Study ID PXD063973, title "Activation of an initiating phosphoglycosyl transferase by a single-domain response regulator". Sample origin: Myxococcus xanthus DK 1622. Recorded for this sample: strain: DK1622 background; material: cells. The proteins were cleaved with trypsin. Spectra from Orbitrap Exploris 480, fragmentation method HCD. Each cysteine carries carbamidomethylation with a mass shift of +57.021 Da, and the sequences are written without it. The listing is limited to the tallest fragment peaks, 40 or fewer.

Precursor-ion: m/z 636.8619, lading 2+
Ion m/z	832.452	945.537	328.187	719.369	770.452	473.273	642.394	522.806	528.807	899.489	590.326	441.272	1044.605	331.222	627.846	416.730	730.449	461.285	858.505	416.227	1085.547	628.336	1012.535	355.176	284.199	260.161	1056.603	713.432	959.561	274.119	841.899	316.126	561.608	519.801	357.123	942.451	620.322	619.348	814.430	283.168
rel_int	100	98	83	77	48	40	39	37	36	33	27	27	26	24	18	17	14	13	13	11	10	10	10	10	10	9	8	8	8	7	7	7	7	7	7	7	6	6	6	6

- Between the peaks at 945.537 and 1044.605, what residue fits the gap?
  Observed 99.068, residue mass 99.068, matched to valine (V).

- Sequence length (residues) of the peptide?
  Residues: 11.

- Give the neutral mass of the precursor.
  1271.709 Da, from (m/z − 1.00728) × 2.

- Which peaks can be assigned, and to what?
  b3	328.19
y7++	416.73
b4	441.27
y4	461.29
y8++	473.27
y9++	522.81
y5	590.33
y6	719.37
y7	832.45
y8	945.54
y9	1044.61

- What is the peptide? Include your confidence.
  {"DLVLLEETKGR": 0.99}

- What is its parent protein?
  Dihydroorotase (pyrC, Q1D6L8), residues 221 to 231.

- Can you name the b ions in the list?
  b3 and b4.

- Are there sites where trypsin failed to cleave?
  missed=1; after K9.

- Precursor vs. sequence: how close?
  m/z (calc) = 636.8615; error = +0.6 ppm.